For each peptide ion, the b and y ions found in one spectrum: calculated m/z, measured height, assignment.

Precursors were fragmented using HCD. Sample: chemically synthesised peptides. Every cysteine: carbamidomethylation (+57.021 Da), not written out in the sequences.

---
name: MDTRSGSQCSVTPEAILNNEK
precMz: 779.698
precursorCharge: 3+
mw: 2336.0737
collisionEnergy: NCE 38
mass_to_charge: [147.113, 247.075, 390.198, 432.187, 504.241, 514.275, 617.325, 730.409, 735.309, 801.446, 863.368, 930.489, 1027.542, 1110.430, 1128.589]
relInt: [345, 288, 322, 139, 937, 347, 999, 400, 167, 549, 558, 317, 909, 190, 194]
assignment: ["y1+", "b2+", "y3+", "b8++", "y4+", "y9++", "y5+", "y6+", "b7+", "y7+", "b8+", "y8+", "y9+", "b10+", "y10+"]

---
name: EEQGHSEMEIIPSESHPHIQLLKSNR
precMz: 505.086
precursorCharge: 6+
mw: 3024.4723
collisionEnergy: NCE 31
mass_to_charge: [175.119, 252.648, 259.092, 289.162, 309.190, 376.194, 399.157, 402.575, 429.761, 448.262, 464.677, 477.272, 486.303, 504.289, 520.286, 529.198, 549.297, 554.833, 581.231, 581.648, 585.740, 603.359, 617.373, 668.263, 671.889, 715.405, 730.457, 779.926, 797.306, 823.442, 858.516, 928.346, 971.600, 1057.389, 1108.659, 1170.473, 1205.711]
relInt: [28, 12, 18, 8, 13, 74, 11, 54, 9, 12, 28, 25, 34, 103, 14, 145, 173, 48, 18, 999, 11, 286, 74, 13, 30, 58, 46, 52, 33, 185, 75, 46, 39, 246, 12, 19, 42]
assignment: ["y1+", "y4++", "b2+", "y2+", "y5++", "y3+", "b7++", "y10+++", "y7++", "y11+++", "b8++", "y12+++", "y8++", "y4+", "y13+++", "b9++", "y14+++", "y9++", "b5+", "y15+++", "b10++", "y10++", "y5+", "b6+", "y11++", "y12++", "y6+", "y13++", "b7+", "y14++", "y7+", "b8+", "y8+", "b9+", "y9+", "b10+", "y10+"]

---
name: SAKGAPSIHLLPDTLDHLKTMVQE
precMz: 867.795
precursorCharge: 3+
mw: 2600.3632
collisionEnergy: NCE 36
mass_to_charge: [148.060, 159.076, 276.119, 344.193, 415.230, 425.233, 481.775, 538.317, 599.315, 712.399, 735.371, 808.936, 848.455, 849.458, 877.465, 962.542, 985.514, 1075.626, 1526.752, 1616.864]
relInt: [80, 75, 137, 198, 330, 999, 265, 87, 60, 611, 84, 47, 63, 159, 64, 104, 136, 131, 169, 75]
assignment: ["y1+", "b2+", "y2+", "b4+", "b5+", "b9++", "b10++", "b11++", "b7+", "b8+", "y6+", "b16++", "y7+", "b9+", "b17++", "b10+", "y8+", "b11+", "y13+", "b16+"]

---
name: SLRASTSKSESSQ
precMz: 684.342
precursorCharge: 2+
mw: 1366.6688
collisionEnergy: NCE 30
mass_to_charge: [147.076, 234.108, 321.140, 357.224, 416.238, 459.754, 515.294, 524.275, 537.215, 567.791, 611.307, 616.341, 703.373, 752.342, 831.468, 918.500, 1047.543]
relInt: [546, 483, 352, 273, 202, 341, 341, 683, 228, 532, 594, 251, 693, 315, 999, 325, 533]
assignment: ["y1+", "y2+", "y3+", "b3+", "b8++", "b9++", "b5+", "b10++", "y5+", "b11++", "b12++", "b6+", "b7+", "y7+", "b8+", "b9+", "b10+"]

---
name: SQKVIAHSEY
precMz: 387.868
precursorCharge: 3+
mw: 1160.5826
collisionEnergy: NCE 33
mass_to_charge: [182.081, 216.098, 344.193, 382.724, 426.240, 443.261, 490.762, 535.215, 556.345, 606.252, 627.382, 719.336]
relInt: [999, 891, 228, 344, 307, 820, 59, 194, 82, 195, 325, 43]
assignment: ["y1+", "b2+", "b3+", "b7++", "b8++", "b4+", "b9++", "y4+", "b5+", "y5+", "b6+", "y6+"]

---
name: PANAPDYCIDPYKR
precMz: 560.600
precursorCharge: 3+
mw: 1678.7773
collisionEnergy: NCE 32
mass_to_charge: [169.097, 175.119, 282.169, 283.140, 339.682, 354.177, 466.277, 476.239, 557.771, 563.330, 566.257, 615.285, 663.811, 678.357, 699.330, 729.320, 756.351, 791.441, 791.870, 951.472, 1326.615]
relInt: [567, 390, 187, 368, 72, 241, 111, 79, 226, 999, 265, 64, 811, 329, 267, 193, 226, 177, 202, 160, 79]
assignment: ["b2+", "y1+", "y4++", "b3+", "y5++", "b4+", "y3+", "y7++", "y8++", "y4+", "b6+", "y9++", "y10++", "y5+", "y11++", "b7+", "y12++", "y6+", "y13++", "y7+", "y10+"]

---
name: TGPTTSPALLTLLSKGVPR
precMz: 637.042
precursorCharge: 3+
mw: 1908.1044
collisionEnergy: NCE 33
mass_to_charge: [159.076, 175.119, 256.129, 272.172, 278.682, 322.198, 357.177, 371.240, 378.740, 428.262, 435.282, 458.225, 485.806, 542.348, 545.257, 556.357, 598.890, 634.408, 643.389, 682.935, 713.346, 726.451, 756.473, 776.975, 826.430, 827.499, 868.004, 869.557, 876.025, 904.536, 970.604, 1040.562, 1083.688, 1196.772, 1267.810, 1364.862, 1451.894]
relInt: [80, 17, 155, 153, 21, 30, 65, 32, 41, 308, 30, 26, 60, 70, 8, 146, 108, 60, 432, 999, 12, 525, 362, 503, 10, 313, 7, 212, 72, 23, 426, 6, 242, 68, 49, 70, 10]
assignment: ["b2+", "y1+", "b3+", "y2+", "y5++", "y6++", "b4+", "y3+", "y7++", "y4+", "y8++", "b5+", "y9++", "y10++", "b6+", "y5+", "y11++", "y12++", "y6+", "y13++", "b8+", "y14++", "y7+", "y15++", "b9+", "y16++", "b18++", "y8+", "y17++", "y18++", "y9+", "b11+", "y10+", "y11+", "y12+", "y13+", "y14+"]

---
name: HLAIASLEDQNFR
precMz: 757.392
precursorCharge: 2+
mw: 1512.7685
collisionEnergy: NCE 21
mass_to_charge: [175.119, 251.150, 322.187, 435.271, 436.230, 506.309, 564.289, 593.341, 679.316, 688.862, 706.425, 808.358, 835.467, 921.442, 950.494, 1008.474, 1078.553, 1079.512, 1192.596, 1263.633, 1339.664, 1376.717]
relInt: [36, 942, 308, 436, 24, 302, 189, 68, 98, 64, 90, 213, 82, 113, 160, 384, 32, 567, 375, 999, 44, 79]
assignment: ["y1+", "b2+", "y2+", "b4+", "y3+", "b5+", "y4+", "b6+", "y5+", "y12++", "b7+", "y6+", "b8+", "y7+", "b9+", "y8+", "b10+", "y9+", "y10+", "y11+", "b12+", "y12+"]